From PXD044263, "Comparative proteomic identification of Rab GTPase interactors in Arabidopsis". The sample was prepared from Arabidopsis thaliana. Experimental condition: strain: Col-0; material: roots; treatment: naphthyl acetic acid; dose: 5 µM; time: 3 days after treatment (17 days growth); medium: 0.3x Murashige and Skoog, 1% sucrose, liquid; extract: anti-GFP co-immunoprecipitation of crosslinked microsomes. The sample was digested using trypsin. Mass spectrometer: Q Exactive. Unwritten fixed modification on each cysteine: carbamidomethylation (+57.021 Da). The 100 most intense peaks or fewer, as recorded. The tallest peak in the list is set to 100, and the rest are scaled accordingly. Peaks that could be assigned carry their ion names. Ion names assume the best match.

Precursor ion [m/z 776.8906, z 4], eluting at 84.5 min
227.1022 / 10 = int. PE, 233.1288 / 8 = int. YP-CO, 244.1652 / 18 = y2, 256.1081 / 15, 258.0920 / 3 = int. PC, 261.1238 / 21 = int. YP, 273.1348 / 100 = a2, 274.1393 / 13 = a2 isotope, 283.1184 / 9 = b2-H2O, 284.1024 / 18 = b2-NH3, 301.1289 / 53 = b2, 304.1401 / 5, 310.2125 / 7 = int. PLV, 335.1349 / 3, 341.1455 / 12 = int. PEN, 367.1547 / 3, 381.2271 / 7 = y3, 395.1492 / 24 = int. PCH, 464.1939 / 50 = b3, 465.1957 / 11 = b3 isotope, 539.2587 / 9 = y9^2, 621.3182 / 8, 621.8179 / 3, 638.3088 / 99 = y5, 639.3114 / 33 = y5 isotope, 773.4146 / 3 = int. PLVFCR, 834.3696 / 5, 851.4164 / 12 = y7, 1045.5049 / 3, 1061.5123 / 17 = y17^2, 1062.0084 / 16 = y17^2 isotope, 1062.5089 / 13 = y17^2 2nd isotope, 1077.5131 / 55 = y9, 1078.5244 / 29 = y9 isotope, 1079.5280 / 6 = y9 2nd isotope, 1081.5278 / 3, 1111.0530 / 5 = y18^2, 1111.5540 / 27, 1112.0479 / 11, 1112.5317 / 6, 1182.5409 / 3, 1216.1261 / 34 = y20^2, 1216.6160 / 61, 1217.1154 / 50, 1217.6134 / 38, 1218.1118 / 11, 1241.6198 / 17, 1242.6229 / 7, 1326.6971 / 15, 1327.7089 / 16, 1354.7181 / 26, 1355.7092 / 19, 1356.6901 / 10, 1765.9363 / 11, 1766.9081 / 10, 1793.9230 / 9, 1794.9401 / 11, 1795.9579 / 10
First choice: NWYPIPLVFCRPWGQLPENVPCHPK
How sure: 90%
Formula: C146H210N38O34S2; Theoretical neutral mass: 3103.5313 Da; Cleavages seen: 10 of 24; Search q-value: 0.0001; Observed mass: 3103.533 Da; Stretches of unproven order: N1-W2, P4-I5, P6-L7, F9-L16, P17-E18, N19-V20, P21-C22, P24-K25